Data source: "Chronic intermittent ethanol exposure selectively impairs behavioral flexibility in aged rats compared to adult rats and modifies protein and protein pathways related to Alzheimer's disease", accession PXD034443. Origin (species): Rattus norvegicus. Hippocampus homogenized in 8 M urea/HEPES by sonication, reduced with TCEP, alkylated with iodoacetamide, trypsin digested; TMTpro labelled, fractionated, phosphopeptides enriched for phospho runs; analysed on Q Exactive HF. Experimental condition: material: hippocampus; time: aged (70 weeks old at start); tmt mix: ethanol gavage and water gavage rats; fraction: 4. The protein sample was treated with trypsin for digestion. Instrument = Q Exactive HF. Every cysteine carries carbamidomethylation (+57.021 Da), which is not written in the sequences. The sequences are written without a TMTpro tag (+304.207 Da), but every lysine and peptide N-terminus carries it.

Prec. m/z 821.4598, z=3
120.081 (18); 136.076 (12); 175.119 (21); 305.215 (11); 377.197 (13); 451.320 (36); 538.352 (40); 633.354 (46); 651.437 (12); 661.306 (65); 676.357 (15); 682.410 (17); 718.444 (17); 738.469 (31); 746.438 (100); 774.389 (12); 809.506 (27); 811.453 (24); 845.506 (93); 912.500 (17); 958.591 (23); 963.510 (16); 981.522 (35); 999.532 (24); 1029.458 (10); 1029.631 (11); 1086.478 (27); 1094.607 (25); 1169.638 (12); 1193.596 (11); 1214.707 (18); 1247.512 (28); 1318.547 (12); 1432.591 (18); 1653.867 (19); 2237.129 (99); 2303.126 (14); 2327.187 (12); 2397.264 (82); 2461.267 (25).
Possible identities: {"TYIETSIGEGANLASLSK": "99%"}
PTMs: only the fixed ones
Formula: C96[13C]14H182N22[15N]4O36
Calculated monoisotopic mass: 2461.3561 Da
Intensity explained: 30%
Bonds covered: 10 of 17
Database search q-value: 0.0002
Peak identities: 136.076 (Y immonium), 305.215 (intact tag), 451.320 (y1), 538.352 (y2), 651.437 (y3), 682.410 (b3), 738.469 (y4), 809.506 (y5), 811.453 (b4), 912.500 (b5), 981.522 (b6-H2O), 999.532 (b6), 1094.607 (b7-H2O), 1169.638 (b8), 1653.867 (b13)